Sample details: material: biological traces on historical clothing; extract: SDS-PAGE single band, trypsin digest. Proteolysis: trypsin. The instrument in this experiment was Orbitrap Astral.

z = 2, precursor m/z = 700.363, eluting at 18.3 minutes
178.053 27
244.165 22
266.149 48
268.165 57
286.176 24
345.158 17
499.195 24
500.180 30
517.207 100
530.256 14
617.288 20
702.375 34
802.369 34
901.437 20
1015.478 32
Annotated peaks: y4 at 530.256, y5 +S at 617.288, y7 +NA at 802.369, y8 +V at 901.437, y9 +N at 1015.478, b3 +ATI at 286.176, b3-H2O at 268.165
Candidate: ATIVNVNASPEER [confident, 99%]
Mods: none
Measured neutral mass: 1398.711 Da
Order taken from the database: A1-I3, N7-A8, P10-R13